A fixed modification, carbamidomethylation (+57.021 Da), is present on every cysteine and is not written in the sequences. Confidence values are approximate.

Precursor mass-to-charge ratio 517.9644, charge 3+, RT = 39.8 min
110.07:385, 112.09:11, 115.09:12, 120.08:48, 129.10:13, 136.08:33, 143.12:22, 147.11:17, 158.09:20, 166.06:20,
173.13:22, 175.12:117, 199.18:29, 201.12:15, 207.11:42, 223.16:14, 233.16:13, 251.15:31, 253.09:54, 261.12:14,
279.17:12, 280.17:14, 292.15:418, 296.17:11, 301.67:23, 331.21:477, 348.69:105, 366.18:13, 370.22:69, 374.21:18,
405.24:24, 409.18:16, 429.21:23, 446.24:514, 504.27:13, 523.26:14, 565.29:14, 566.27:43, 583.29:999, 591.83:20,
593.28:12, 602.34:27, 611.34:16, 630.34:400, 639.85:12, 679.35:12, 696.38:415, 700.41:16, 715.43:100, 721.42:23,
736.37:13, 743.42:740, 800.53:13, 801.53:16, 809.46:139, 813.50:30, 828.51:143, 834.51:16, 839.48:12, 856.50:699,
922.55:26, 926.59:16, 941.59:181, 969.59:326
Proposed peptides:
1) (carb)-GLRPYLLIHDGVR, probability 0.99
Modified residues: carbamylation on the N-terminus
Elemental formula: C70H114N22O18
Error: +2.1 ppm
Measured neutral mass: 1550.871 Da
Stretches of unproven order: G1-R3, P4-Y5
Peak labels: 583.29 is y(5), 743.42 is b(6), 856.50 is b(7), 446.24 is y(4), 331.21 is y(3), 292.15 is y(5)^2, 696.38 is y(6), 630.34 is b(5), 110.07 is immonium H, 969.59 is b(8), 941.59 is a(8), 828.51 is a(7), 809.46 is y(7), 175.12 is y(1), 348.69 is y(6)^2, 715.43 is a(6), 370.22 is b(3), 253.09 is int(HD), 566.27 is y(5)-NH3, 136.08 is immonium Y, 251.15 is int(IH), 602.34 is b(10)-H2O^2, 922.55 is y(8), 405.24 is y(7)^2, 429.21 is y(4)-NH3, 158.09 is y(1)-NH3, 591.83 is y(10)^2, 374.21 is int(PYL), 409.18 is int(HDGV), 611.34 is b(10)^2, 565.29 is y(5)-H2O, 261.12 is int(PY), 223.16 is int(IH-CO), 366.18 is int(IHD), 639.85 is b(11)^2, 839.48 is b(7)-NH3, 679.35 is y(6)-NH3, 112.09 is immonium R-NH3

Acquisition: The sample was taken from Homo sapiens. Conditions of this sample: clinical group: histologically normal; time: adult; material: CD4+ T cells; extract: basic reversed-phase peptide fractionation; method: basic reversed-phase fractionation, LTQ Orbitrap Velos; fraction: 02. Fragmentation: HCD.